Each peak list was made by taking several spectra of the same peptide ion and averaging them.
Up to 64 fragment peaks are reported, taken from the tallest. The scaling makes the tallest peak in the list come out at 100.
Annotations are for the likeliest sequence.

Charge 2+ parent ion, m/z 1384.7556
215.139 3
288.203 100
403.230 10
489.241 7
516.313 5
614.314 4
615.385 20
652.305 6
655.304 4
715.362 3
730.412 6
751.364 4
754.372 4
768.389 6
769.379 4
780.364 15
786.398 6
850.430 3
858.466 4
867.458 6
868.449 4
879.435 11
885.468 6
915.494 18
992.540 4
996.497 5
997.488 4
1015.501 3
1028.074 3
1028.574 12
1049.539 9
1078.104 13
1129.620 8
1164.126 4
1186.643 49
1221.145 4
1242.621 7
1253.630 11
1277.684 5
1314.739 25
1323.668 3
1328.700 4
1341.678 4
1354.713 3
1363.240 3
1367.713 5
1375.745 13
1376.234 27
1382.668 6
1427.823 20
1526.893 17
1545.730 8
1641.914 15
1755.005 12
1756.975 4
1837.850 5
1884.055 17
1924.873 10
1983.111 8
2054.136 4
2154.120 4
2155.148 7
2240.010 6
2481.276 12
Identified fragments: y2 at 288.203 | y11 at 1186.643 | prec-17^2 at 1376.234 | y12 at 1314.739 | y13 at 1427.823 | y5 at 615.385 | y8 at 915.494 | y14 at 1526.893 | y17 at 1884.055 | y15 at 1641.914 | prec-18^2 at 1375.745 | y20^2 at 1078.104 | y9 at 1028.574 | y16 at 1755.005 | y3 at 403.230 | y10 at 1129.620 | y18 at 1983.111 | b12 at 1242.621 | b21 iso1 at 2155.148 | b8 at 786.398 | y6 at 730.412 | b9 at 885.468 | b8-18 at 768.389 | b9-18 at 867.458 | y24^2 at 1277.684 | y4 at 516.313 | b10-18 at 996.497 | b21 at 2154.120 | b9-17 at 868.449 | b8-17 at 769.379 | y22^2 at 1164.126 | y23^2 at 1221.145 | y19 at 2054.136 | b6 at 614.314 | b13 at 1341.678 | b10-17 at 997.488 | y7 at 858.466 | b13-18 at 1323.668 | b2 at 215.139 | b7 at 715.362
Proposed peptide: LTLNGDTAVELDVLKGTLGQDVIDIR
Est. probability: 0.99
PTMs: none | Share of listed intensity explained: 77% | Organism: Escherichia coli

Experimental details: Taxonomy: Escherichia coli. Precursor fragmentation: HCD.